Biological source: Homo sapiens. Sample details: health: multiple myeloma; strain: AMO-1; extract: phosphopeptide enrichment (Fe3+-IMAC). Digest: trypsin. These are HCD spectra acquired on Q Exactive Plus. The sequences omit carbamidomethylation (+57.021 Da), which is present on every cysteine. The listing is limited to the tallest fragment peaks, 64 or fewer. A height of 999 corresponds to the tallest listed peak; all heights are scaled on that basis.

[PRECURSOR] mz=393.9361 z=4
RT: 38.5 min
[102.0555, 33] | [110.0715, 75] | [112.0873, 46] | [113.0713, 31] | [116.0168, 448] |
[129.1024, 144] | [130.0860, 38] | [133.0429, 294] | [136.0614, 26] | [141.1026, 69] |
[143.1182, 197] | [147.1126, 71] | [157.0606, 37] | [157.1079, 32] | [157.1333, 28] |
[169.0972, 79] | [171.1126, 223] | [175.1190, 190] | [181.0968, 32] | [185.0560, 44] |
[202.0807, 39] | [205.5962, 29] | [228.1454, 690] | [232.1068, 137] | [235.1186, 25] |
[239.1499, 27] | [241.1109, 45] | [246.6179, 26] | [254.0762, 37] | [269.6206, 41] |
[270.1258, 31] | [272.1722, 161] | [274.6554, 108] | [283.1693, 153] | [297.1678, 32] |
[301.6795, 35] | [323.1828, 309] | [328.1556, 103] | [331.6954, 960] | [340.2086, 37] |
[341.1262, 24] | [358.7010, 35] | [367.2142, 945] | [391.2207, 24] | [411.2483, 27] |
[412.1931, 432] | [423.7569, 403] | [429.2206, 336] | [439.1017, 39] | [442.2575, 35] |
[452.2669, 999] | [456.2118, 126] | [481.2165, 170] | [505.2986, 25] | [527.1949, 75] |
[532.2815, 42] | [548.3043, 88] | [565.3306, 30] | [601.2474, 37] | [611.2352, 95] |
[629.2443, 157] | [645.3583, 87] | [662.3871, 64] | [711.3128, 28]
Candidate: RAS[Phospho]DCGLAPHRPR
Confidence: almost certain, 99%
Runners-up: nothing close
Calculated mass: 1571.7140 Da | Precursor error: +0.8 ppm | Intensity explained: 74% | Source protein: SH2 domain-containing protein 5 (SH2D5, Q6ZV89) | Taxon: Homo sapiens | Neutral mass: 1571.715 Da | Stretches of unproven order: R1-A2, S3-D4, H10-R11
Ion assignments: y8++ = 452.2669, y5++ = 331.6954, y6++ = 367.2142, b2 = 228.1454, b4-H3PO4 = 412.1931, y7++ = 423.7569, y5-NH3++ = 323.1828, immonium C(cam) = 133.0429, internal-GL = 171.1126, internal-GL-CO = 143.1182, y1 = 175.1190, y2 = 272.1722, b6-H3PO4 = 629.2443, y4++ = 283.1693, y4-NH3++ = 274.6554, y4-NH3 = 548.3043, y5-NH3 = 645.3583, internal-AP = 169.0972, immonium H = 110.0715, internal-AP-CO = 141.1026, y5 = 662.3871, immonium R-NH3 = 112.0873, y9++ = 532.2815, y6-NH3++ = 358.7010, y1-H2O = 157.1079, b3-H3PO4 = 297.1678, y4 = 565.3306, y3-NH3 = 411.2483, internal-PH = 235.1186, internal-PHR = 391.2207